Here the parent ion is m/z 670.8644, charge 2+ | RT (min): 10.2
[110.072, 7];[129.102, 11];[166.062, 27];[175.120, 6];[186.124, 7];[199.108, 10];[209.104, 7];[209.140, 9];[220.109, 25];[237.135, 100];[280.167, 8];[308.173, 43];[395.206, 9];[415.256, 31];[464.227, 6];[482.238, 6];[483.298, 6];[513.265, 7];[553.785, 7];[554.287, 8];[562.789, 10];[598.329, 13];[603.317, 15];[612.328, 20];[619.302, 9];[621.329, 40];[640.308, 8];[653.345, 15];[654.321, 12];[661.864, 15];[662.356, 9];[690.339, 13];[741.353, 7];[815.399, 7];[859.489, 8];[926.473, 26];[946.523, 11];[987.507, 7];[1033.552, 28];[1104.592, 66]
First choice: VHASSGTTGKPTVV
Estimated confidence: very strong, 99%
Modified residues: none; Calculated monoisotopic mass: 1339.7096 Da; Cleavages seen: 10 of 13; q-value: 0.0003; Precursor neutral mass: 1339.714 Da; Cleavage: one end was not made by the enzyme; Order taken from the database: G6-T7, G9-K10, P11-T12
Explained peaks: [(110.072, "imm. H"), (186.124, "internal-GK"), (199.108, "internal-PT"), (209.104, "internal-HA"), (209.140, "a2"), (237.135, "b2"), (308.173, "b3"), (395.206, "b4"), (415.256, "y4"), (464.227, "b5-H2O"), (482.238, "b5"), (553.785, "b12-H2O^2"), (554.287, "b12-H2O^2 isotope"), (562.789, "b12^2"), (603.317, "b13-H2O^2"), (612.328, "b13^2"), (621.329, "y13^2"), (640.308, "b7"), (661.864, "precursor-H2O^2"), (662.356, "precursor-NH3^2"), (741.353, "b8"), (859.489, "y9"), (926.473, "b10"), (946.523, "y10"), (1033.552, "y11"), (1104.592, "y12")]

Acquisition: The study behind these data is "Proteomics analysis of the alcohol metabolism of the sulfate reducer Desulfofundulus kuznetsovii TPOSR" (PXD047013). The sample under study is from Desulfofundulus sp. TPOSR. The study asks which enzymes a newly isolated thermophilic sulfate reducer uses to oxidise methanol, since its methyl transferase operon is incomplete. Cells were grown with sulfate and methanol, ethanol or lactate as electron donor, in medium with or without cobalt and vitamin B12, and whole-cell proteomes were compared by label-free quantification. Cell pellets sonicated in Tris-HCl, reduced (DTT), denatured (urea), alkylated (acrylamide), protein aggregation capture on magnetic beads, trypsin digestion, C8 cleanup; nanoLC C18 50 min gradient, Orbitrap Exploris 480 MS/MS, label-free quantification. Recorded for this sample: strain: TPOSR (DSM 110707); genome: GCF_011393055.1; material: cells; treatment: lactate (20 mM) as electron donor; time: mid-exponential phase. The digesting enzyme was trypsin. Instrument and fragmentation method: Orbitrap Exploris 480, HCD.